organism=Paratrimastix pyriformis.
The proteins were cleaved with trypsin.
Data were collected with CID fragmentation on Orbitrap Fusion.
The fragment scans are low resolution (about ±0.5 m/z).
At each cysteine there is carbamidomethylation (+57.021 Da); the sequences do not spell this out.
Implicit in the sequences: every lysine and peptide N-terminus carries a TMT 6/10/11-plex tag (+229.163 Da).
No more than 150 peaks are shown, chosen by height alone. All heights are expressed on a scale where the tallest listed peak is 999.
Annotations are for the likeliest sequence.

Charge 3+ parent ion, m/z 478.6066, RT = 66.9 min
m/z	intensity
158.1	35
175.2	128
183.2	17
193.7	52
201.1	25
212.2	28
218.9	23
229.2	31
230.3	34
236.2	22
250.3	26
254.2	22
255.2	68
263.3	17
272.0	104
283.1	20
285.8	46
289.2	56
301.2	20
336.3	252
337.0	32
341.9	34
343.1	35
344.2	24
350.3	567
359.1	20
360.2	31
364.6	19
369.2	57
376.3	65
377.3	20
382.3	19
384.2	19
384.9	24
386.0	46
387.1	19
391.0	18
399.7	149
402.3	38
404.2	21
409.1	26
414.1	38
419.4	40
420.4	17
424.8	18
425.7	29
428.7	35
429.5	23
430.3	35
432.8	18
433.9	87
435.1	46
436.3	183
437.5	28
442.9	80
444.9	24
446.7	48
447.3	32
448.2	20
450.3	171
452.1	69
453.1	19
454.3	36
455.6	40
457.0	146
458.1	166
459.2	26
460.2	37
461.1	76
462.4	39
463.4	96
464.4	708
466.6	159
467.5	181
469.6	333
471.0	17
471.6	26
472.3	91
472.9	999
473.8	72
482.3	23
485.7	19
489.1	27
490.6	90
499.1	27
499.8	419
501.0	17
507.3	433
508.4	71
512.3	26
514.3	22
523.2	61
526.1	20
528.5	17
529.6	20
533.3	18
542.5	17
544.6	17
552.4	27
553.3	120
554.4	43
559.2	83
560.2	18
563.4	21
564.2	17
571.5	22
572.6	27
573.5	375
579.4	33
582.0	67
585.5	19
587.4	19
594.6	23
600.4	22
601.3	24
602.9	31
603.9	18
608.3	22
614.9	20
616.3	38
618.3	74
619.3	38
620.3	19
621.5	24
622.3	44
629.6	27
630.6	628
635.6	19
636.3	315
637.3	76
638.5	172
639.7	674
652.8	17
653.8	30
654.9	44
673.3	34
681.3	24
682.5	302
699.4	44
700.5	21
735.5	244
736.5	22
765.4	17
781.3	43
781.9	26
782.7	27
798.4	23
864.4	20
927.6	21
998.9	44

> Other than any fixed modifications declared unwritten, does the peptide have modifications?
No, nothing to report.

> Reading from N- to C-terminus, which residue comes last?
Residue: arginine (R).

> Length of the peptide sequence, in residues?
10 amino acid residues.

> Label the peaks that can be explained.
y1 +R at 175.2 | y2 +N at 289.2 | y3 +F at 436.3 | y4 +A at 507.3 | y5 +E at 636.3 | y6 +V at 735.5 | y7 +E at 864.4 | b4 at 699.4 | b4²⁺ at 350.3 | b5²⁺ +V at 399.7 | b6 +E at 927.6 | b6²⁺ at 464.4 | b7²⁺ +A at 499.8 | b8²⁺ +F at 573.5 | b9²⁺ +N at 630.6 | parent-H2O³⁺ at 472.9 | y3 M+1 at 437.5 | y4 M+1 at 508.4 | y5 M+1 at 637.3 | b4 M+1 at 700.5 | y6 M+1 at 736.5

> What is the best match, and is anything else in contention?
RLAEVEAFNR
Certainty: 0.99
Other possibilities: none close